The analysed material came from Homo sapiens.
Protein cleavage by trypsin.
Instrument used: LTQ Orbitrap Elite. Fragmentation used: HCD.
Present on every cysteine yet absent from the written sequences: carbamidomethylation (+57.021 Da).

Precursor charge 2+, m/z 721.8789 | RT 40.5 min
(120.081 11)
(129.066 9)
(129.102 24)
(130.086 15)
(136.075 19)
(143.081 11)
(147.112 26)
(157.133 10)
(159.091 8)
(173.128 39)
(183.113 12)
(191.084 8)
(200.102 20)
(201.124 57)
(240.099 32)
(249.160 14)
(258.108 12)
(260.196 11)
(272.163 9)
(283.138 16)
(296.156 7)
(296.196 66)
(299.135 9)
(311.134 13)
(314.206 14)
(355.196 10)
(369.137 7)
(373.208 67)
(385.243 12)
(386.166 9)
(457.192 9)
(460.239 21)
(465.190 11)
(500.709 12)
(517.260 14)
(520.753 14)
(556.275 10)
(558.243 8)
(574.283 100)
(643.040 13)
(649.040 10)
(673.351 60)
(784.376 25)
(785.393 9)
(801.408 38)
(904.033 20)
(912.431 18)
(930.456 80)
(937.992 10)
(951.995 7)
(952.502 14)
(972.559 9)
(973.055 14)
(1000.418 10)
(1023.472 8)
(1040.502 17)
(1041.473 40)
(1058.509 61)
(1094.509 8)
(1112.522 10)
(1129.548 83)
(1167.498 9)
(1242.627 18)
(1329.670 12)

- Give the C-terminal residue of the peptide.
  K = lysine.

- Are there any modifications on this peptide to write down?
  No, none.

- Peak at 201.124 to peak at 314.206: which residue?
  Peak-to-peak difference 113.082; matches leucine or isoleucine (L/I), residue mass 113.084.

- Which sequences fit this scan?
  #1 LSLAQEQVGGSPEK, almost certain

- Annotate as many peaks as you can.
  574.28 → y6
1129.55 → y11
930.46 → y9
373.21 → y3
296.20 → b3-H2O
1058.51 → y10
673.35 → y7
201.12 → b2
1041.47 → y10-NH3
173.13 → a2
801.41 → y8
240.10 → int(QE-H2O)
147.11 → y1
784.38 → y8-NH3
129.10 → y1-H2O
460.24 → y4
200.10 → int(AQ)
1242.63 → y12
912.43 → y9-H2O
1040.50 → y10-H2O
130.09 → y1-NH3
517.26 → y5
520.75 → y10-H2O²⁺
314.21 → b3
1329.67 → y13
258.11 → int(QE)
183.11 → b2-H2O
385.24 → b4
355.20 → y3-H2O
1112.52 → y11-NH3
556.28 → y6-H2O
386.17 → int(QEQ)
299.14 → int(GGSP)

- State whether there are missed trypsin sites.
  None were missed.